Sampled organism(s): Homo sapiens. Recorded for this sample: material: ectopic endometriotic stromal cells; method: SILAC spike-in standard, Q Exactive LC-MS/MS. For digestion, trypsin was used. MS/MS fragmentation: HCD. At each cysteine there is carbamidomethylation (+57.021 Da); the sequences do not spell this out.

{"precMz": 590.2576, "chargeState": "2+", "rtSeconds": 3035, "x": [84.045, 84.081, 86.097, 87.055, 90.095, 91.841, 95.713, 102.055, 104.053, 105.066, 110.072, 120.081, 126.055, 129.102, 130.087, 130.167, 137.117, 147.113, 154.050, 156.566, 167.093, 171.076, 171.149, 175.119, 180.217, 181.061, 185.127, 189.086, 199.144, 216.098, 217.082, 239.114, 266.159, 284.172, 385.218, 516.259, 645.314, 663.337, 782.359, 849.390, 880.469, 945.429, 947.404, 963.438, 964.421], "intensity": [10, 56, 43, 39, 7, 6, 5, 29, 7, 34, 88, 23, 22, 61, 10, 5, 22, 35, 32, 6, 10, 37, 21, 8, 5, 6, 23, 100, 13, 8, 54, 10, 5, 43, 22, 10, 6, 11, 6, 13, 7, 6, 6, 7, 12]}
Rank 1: SQ(+0.98)NGEFMTHK
Confidence: probable, 90%
Other candidates: SQN(+0.98)GEFMTHK (outside chance, 10%)
The site of the modification is ambiguous.
Modifications: deamidation on Q2
Molecular formula: C49H74N14O18S
Monoisotopic mass: 1178.5026 Da
Error: -1.7 ppm
Matched intensity: 64%
Cleavages seen: 6 of 9
Source protein: Caldesmon (CALD1, Q05682)
Protein positions: 493-502
Species: Homo sapiens
Neutral mass: 1178.501 Da
Order taken from the database: S1-Q2, G4-F6
Annotated peaks for the leading candidate: 189.09 a2 | 110.07 immonium H | 129.10 y1-18 | 84.08 immonium K-17 | 217.08 b2 | 284.17 y2 | 87.06 immonium N | 147.11 y1 | 102.06 immonium E | 120.08 immonium F | 385.22 y3 | 849.39 y7 | 130.09 y1-17 | 84.05 immonium E-18 | 239.11 int TH | 516.26 y4 | 963.44 y8 | 104.05 immonium M | 645.31 y5-18 | 945.43 y8-18 | 266.16 y2-18